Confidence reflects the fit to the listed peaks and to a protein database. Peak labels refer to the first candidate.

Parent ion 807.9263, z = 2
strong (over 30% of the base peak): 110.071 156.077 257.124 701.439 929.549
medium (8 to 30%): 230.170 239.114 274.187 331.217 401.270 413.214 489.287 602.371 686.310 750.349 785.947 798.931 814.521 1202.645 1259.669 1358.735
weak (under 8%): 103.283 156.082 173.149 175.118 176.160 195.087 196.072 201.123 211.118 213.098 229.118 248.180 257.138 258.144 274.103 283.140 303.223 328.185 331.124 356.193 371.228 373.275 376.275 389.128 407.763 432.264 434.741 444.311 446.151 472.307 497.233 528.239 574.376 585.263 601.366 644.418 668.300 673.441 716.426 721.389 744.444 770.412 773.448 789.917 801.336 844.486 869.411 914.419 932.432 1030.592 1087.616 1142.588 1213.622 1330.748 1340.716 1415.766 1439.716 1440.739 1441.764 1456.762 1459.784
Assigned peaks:
156.077  y1 +H
257.124  y2 +T
356.193  y3 +V
413.214  y4 +G
528.239  y5 +D
585.263  y6 +G
686.310  y7 +T
801.336  y8 +D
914.419  y9 +L
331.217  b1 +[TMT6plex]-T
432.264  b2 +T
489.287  b3 +G
602.371  b4 +I
701.439  b5 +V
814.521  b6 +L
929.549  b7 +D
1030.592  b8 +T
1087.616  b9 +G
1202.645  b10 +D
1259.669  b11 +G
1358.735  b12 +V
1459.784  b13 +T
239.114  y2-H2O
668.300  y7-H2O
1340.716  b12-H2O
1441.764  b13-H2O
303.223  a1
574.376  a4
673.441  a5
1330.748  a12
798.931  precursor-H2O^2
201.123  int. VT
229.118  int. LD
258.144  int. GVT
274.103  int. DTG
328.185  int. VLD
331.124  int. TGDG
371.228  int. TGIV
389.128  int. DTGD
110.071  Imm-H
230.170  tag ion
Candidate peptides:
- [TMT6plex]-TTGIVLDTGDGVTH	secure, 99%
Calculated monoisotopic mass: 1613.8464 Da
Precursor mass error: -5.1 ppm
Matched intensity: 80%
Source protein: Skeletal muscle actin 1 (ActSK1, A0A0B5J9E4)

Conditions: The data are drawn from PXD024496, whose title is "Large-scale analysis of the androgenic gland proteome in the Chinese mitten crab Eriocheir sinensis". Source species: Eriocheir sinensis. Recorded for this sample: material: androgenic gland. Digestion enzyme: trypsin. Acquisition: HCD on Q Exactive HF.